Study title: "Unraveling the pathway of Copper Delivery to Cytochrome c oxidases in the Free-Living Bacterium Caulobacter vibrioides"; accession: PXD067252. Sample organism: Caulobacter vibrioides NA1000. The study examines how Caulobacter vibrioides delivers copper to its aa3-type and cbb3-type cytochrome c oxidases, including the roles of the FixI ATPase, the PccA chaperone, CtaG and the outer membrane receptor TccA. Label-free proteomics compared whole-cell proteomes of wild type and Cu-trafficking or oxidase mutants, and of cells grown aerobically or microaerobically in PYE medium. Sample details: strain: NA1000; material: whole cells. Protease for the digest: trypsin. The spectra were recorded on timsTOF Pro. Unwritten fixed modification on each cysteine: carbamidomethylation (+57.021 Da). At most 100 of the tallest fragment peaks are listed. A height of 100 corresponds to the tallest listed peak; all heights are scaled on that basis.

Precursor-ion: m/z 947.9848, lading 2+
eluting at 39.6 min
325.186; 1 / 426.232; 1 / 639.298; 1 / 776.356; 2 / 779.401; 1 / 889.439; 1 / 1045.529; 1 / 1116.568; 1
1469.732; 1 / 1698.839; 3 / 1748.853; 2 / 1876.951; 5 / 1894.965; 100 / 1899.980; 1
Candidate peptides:
1) PVGATGPQAAGVIHTDFEK | 0.90
Mods: none
Elemental formula: C84H131N23O27
Error: -1.8 ppm
Explained intensity: 95%
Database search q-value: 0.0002
Taxon: Caulobacter vibrioides
Termini: one end was not made by the enzyme
Order not fixed by the main ion series: P1-V2, G3-A4, G6-A9, G11-V12, T15-E18
What each peak is:
- 325.186: b4+
- 426.232: b5+
- 639.298: y5+
- 776.356: y6+
- 779.401: b9+
- 889.439: y7+
- 1045.529: y9+
- 1116.568: y10+
- 1469.732: y14+
- 1698.839: y17+
- 1748.853: b18+
- 1894.965: precursor+